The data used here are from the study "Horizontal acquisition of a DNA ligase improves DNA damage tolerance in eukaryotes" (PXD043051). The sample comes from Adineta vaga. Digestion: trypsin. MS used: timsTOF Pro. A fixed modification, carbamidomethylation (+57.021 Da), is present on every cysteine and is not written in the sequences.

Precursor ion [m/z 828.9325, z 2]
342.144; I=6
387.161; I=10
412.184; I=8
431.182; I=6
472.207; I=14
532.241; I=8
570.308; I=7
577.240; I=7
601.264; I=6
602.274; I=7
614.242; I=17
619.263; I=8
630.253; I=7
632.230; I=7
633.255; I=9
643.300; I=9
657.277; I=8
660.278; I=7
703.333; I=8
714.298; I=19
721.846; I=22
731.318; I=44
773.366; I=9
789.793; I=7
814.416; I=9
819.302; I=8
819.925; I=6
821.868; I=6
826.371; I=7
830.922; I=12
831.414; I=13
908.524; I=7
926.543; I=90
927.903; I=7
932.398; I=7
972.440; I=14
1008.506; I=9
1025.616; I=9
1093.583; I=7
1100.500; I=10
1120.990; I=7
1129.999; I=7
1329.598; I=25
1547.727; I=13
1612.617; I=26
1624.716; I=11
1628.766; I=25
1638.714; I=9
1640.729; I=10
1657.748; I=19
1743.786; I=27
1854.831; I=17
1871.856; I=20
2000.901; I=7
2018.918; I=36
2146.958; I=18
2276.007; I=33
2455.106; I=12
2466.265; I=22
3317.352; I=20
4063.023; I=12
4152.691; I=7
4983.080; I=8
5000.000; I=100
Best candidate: SDVESNVPTLNLNVR
Assignment confidence: 60%
Also possible: none
Neutral mass: 1655.850 Da
Peaks accounted for:
y8 926.543
b7 731.318
b7-NH3 714.298
b6-H2O 614.242
y9 1025.616
y8-H2O 908.524
b4 431.182
prec-H2O^2 819.925